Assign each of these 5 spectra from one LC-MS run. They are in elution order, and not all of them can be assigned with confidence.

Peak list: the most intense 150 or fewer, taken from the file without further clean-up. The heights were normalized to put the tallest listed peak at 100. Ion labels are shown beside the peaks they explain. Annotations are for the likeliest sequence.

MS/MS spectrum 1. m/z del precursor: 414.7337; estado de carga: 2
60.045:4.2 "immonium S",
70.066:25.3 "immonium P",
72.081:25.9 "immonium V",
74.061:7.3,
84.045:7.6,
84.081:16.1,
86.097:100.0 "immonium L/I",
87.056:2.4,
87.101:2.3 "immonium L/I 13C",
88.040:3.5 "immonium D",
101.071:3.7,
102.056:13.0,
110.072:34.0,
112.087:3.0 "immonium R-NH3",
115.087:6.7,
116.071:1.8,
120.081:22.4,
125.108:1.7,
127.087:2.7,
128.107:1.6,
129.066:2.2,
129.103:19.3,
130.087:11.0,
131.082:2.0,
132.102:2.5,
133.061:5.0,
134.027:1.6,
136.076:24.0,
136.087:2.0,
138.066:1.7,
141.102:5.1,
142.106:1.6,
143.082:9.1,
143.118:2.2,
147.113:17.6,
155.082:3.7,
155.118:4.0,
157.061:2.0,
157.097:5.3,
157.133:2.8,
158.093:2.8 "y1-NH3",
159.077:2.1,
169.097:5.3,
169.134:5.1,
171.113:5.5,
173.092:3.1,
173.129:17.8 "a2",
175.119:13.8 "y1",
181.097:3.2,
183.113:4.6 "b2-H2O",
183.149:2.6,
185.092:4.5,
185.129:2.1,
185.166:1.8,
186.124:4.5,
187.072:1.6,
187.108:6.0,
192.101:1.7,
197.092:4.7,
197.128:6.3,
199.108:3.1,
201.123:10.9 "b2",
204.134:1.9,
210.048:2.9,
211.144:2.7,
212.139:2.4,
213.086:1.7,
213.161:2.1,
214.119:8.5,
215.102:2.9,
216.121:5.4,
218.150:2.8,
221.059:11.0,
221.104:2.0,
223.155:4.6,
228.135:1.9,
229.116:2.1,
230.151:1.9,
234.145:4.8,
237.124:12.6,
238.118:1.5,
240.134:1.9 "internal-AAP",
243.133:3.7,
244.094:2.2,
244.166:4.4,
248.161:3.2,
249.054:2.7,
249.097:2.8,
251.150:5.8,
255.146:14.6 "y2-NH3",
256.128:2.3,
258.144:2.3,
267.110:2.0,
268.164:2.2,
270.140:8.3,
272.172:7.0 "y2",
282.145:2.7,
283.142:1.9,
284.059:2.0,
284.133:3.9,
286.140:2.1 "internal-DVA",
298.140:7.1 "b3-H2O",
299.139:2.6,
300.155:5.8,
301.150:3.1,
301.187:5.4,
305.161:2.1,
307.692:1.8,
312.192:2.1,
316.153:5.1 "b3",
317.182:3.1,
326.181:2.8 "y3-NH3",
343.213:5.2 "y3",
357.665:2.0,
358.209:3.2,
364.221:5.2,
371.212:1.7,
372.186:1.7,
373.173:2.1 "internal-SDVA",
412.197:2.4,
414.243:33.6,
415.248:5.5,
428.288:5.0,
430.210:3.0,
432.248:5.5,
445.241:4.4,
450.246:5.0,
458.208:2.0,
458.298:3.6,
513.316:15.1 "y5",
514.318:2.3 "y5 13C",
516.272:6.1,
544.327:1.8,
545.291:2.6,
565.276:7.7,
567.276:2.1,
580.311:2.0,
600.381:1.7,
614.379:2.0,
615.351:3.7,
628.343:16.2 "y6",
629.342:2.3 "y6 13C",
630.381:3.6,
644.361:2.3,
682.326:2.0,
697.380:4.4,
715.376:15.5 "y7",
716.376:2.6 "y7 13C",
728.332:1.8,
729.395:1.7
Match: LSDVAAPR - moderate

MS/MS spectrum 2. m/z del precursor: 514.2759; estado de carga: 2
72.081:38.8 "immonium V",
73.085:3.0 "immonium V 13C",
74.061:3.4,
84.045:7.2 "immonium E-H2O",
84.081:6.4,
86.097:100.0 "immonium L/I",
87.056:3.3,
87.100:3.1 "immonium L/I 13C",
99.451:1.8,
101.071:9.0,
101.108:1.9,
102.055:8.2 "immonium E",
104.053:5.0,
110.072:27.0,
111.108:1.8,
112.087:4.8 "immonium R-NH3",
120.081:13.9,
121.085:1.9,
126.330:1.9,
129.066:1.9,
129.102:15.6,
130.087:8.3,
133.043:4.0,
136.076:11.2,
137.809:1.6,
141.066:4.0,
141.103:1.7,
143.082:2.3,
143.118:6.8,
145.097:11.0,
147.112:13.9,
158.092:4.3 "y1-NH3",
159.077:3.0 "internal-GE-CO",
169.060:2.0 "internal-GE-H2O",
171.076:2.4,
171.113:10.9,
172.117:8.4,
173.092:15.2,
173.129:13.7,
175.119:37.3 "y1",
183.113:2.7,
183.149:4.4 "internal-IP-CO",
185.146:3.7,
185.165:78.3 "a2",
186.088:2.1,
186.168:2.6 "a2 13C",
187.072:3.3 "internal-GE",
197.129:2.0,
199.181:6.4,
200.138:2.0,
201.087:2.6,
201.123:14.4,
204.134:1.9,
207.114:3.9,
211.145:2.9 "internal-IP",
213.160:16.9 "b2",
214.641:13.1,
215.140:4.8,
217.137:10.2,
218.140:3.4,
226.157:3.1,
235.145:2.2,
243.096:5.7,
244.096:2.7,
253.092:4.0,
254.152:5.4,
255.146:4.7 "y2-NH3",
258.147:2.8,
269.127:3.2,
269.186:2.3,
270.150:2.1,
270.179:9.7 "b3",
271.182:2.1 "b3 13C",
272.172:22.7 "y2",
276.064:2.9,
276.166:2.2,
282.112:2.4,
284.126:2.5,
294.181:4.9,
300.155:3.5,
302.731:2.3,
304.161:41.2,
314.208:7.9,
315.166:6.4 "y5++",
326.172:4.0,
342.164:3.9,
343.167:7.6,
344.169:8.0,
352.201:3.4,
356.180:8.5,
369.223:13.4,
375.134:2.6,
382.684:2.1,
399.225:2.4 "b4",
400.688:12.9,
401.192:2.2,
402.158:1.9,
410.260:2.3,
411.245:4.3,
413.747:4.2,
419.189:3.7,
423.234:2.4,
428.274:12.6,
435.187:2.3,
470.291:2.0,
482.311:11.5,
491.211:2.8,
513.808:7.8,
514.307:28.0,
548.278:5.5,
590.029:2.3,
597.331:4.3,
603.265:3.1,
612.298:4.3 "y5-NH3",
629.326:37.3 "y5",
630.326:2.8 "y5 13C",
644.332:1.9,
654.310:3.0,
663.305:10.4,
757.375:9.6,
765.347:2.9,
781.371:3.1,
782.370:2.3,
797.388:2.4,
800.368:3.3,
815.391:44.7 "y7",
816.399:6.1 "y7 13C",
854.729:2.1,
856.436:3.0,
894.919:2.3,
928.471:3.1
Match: LVGEDEIPR - low

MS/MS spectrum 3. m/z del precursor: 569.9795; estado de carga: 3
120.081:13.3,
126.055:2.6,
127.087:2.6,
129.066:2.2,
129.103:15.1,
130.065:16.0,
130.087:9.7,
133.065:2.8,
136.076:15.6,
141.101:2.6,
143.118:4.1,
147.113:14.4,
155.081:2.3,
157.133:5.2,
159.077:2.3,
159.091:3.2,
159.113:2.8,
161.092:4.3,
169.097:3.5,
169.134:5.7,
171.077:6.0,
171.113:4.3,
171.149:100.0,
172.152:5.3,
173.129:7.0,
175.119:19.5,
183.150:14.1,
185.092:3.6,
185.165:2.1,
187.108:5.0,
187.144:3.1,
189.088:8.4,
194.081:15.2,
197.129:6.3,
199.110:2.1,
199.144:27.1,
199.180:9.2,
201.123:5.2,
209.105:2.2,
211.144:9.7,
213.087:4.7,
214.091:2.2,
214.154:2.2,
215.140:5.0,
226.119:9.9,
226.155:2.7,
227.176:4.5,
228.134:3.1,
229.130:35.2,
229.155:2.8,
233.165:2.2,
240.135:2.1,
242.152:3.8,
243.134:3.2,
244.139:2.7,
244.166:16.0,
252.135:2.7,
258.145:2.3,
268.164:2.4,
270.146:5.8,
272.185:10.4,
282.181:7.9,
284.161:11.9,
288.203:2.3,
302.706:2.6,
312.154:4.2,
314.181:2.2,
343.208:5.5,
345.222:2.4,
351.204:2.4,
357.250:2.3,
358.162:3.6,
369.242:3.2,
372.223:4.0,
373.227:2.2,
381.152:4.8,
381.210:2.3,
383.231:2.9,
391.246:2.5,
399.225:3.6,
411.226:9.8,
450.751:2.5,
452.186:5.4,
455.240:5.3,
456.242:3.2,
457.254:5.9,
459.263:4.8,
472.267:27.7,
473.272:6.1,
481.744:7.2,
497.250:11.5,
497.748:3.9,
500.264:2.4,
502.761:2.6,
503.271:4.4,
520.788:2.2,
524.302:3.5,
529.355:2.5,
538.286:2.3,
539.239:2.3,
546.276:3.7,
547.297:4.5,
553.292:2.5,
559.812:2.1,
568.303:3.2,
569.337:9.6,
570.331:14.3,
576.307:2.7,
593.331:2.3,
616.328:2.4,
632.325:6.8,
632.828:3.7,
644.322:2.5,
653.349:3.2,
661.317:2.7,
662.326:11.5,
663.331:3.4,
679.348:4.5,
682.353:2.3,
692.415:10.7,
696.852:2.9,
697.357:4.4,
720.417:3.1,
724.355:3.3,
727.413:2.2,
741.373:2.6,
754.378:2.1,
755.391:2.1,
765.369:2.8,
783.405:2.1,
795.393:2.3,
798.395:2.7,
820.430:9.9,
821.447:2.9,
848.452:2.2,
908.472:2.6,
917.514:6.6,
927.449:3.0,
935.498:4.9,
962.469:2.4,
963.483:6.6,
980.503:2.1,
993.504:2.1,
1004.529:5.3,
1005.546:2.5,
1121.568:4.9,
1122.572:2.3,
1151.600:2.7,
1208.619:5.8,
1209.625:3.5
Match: none found

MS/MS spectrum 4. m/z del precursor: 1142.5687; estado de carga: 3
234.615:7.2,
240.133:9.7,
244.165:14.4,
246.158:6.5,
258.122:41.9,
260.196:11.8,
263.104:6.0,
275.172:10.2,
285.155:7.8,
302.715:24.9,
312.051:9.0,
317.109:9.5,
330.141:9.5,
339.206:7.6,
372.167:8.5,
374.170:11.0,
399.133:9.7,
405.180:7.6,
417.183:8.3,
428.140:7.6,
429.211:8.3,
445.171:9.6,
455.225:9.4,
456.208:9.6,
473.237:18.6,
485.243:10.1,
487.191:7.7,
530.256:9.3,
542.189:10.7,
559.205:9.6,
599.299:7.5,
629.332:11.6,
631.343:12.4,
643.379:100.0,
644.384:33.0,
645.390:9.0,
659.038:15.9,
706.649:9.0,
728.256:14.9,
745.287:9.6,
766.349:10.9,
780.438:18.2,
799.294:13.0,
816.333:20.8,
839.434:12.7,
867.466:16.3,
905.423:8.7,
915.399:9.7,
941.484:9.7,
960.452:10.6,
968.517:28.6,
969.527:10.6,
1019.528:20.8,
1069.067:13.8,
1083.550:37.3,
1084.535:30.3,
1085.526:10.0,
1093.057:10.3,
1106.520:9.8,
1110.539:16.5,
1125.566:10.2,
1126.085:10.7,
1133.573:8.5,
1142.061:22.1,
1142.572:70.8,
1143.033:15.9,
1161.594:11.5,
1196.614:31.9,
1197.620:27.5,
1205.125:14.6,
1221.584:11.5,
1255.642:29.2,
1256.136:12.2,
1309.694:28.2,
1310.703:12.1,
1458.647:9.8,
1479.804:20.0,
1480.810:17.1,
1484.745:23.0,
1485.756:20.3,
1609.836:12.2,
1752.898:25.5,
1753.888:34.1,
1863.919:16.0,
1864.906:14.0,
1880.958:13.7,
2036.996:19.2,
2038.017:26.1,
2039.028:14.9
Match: no peptide assigned

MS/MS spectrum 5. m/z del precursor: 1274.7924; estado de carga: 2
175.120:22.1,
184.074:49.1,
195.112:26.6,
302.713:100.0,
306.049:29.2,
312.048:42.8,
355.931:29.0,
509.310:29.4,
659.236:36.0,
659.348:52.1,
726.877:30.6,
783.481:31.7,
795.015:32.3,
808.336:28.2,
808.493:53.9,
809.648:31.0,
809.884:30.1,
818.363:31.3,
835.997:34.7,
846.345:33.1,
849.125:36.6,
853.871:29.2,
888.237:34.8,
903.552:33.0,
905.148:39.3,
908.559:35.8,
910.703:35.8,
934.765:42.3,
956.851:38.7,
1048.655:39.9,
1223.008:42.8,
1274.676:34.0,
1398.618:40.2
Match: unassigned

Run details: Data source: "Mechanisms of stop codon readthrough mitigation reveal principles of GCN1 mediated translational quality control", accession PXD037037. Species in the dataset: Caenorhabditis elegans and Homo sapiens. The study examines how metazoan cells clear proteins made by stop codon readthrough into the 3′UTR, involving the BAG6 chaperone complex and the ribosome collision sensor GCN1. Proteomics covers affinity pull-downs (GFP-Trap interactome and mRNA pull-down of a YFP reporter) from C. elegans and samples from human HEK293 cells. Protease used: trypsin. Instrument: Q Exactive HF; fragmentation: HCD.